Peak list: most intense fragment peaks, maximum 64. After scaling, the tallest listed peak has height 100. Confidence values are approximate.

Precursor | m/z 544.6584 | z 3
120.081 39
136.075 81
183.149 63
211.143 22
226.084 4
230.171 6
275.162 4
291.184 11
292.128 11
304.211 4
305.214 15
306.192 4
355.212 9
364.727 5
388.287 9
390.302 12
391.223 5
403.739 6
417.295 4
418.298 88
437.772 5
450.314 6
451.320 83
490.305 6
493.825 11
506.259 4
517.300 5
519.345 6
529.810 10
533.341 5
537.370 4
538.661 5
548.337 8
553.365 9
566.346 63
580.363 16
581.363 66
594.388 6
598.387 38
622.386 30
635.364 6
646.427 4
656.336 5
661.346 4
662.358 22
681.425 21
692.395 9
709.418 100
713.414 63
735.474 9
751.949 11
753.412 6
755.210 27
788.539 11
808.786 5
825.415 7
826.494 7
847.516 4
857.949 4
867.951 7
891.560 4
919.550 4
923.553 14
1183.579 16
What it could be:
* [TMTpro]-LYQPLFDK[TMTpro] (very strong, 99%)
Modified residues: a TMTpro tag on the N-terminus and a TMTpro tag on K8 | Chemical formula: C66[13C]14H124N12[15N]4O19 | Calculated monoisotopic mass: 1630.9580 Da | Bonds covered: 7 of 7 | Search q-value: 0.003 | Order taken from the database: none
Ion assignments:
709.418: b3
418.298: b1
451.320: y1
136.075: imm Y
581.363: b2
713.414: y3
183.149: internal-PL-CO
566.346: y2
120.081: imm F
211.143: internal-PL
681.425: a3
305.214: intact tag
923.553: y5
390.302: a1
292.128: internal-YQ
553.365: a2
692.395: b3-NH3
548.337: y2-H2O
826.494: y4
538.661: p-H2O^3+
517.300: y6-H2O^2+
891.560: a5
275.162: y2-NH3^2+
919.550: b5

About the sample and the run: The sample material stems from Homo sapiens. The sample was digested using trypsin. Instrument = Orbitrap Astral; fragmentation = HCD.